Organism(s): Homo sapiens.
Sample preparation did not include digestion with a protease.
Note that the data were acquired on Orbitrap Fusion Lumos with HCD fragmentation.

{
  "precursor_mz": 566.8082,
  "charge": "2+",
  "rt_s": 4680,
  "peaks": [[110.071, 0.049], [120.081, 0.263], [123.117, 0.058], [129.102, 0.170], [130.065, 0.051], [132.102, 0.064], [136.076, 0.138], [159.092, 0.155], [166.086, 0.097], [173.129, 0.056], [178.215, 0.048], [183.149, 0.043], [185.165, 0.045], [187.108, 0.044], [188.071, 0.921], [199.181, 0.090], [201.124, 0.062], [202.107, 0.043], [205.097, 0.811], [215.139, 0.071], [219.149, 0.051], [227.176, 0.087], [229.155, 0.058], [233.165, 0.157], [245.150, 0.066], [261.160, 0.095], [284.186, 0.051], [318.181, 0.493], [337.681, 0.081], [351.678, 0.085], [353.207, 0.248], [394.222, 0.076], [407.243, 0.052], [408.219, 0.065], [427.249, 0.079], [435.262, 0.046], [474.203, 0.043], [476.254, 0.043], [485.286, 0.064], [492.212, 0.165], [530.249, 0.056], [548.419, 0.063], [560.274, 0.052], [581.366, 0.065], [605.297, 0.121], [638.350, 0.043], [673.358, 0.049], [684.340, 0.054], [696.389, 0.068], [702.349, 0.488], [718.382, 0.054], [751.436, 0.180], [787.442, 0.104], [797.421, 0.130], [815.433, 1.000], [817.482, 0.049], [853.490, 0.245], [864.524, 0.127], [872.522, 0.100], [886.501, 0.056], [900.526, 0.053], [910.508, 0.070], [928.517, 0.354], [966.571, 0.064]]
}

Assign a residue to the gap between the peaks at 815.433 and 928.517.
That is a gap of 113.084, so it matches leucine or isoleucine (L/I) (residue mass 113.084).

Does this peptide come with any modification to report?
Yes, it is modified: oxidation on M1.

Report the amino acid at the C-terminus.
Tryptophan, i.e. W.

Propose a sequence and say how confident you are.
M(+15.99)SKEPLILW
How sure: high

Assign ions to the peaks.
159.092 -> imm(W), 199.181 -> LI-CO internal, 205.097 -> y1, 227.176 -> LI internal, 318.181 -> y2, 351.678 -> b6(2+), 408.219 -> b7(2+), 474.203 -> b4-H2O, 492.212 -> b4, 638.350 -> b6-CH4SO, 684.340 -> b6-H2O, 702.349 -> b6, 751.436 -> b7-CH4SO, 787.442 -> a7, 797.421 -> b7-H2O, 815.433 -> b7, 864.524 -> b8-CH4SO, 900.526 -> a8, 910.508 -> b8-H2O, 928.517 -> b8

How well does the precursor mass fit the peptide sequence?
The calculated m/z comes out at 566.8072, for an error of +1.8 ppm.

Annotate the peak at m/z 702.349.
What appears at m/z 702.349 is b6, namely the first 6 residues (MSKEPL), charge 1+.

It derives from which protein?
T-cell immunoglobulin and mucin domain-containing protein 4 (TIMD4, Q96H15), residues 1 to 9.

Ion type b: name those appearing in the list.
b4, b6, b7 and b8.